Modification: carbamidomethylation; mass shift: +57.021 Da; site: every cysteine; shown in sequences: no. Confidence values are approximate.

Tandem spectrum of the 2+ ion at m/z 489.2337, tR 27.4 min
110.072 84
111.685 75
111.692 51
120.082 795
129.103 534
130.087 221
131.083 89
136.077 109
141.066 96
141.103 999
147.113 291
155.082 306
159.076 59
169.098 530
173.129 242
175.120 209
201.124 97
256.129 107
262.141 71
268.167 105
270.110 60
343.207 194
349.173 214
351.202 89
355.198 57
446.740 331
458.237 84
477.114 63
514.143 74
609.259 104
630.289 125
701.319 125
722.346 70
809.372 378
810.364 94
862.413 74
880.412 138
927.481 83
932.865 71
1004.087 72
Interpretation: PASIMESDK (99%)
Modified residues: none | Elemental formula: C40H68N10O16S | Monoisotopic mass: 976.4535 Da | Precursor error: -0.7 ppm | Backbone bonds with an ion: 7 of 8 | Protein match: Parathyroid hormone/parathyroid hormone-related peptide receptor (PTH1R, Q03431) | Residues: 59-67 | Organism: Homo sapiens | Residues whose order the peaks leave open: M5-E6
Ions assigned:
110.072 84 n/a
111.685 75 n/a
111.692 51 n/a
120.082 795 n/a
129.103 534 y1-18
130.087 221 y1-17
131.083 89 int AS-28
136.077 109 n/a
141.066 96 int AS-18
141.103 999 a2
147.113 291 y1
155.082 306 n/a
159.076 59 int AS
169.098 530 b2
173.129 242 int SI-28
175.120 209 n/a
201.124 97 int SI
256.129 107 b3
262.141 71 y2
268.167 105 n/a
270.110 60 n/a
343.207 194 n/a
349.173 214 y3
351.202 89 b4-18
355.198 57 n/a
446.740 331 n/a
458.237 84 n/a
477.114 63 n/a
514.143 74 n/a
609.259 104 y5
630.289 125 n/a
701.319 125 n/a
722.346 70 y6
809.372 378 y7
810.364 94 n/a
862.413 74 n/a
880.412 138 y8
927.481 83 n/a
932.865 71 n/a
1004.087 72 n/a

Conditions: Source species: Homo sapiens. Proteins were cut into peptides with trypsin. The fragments were produced by HCD.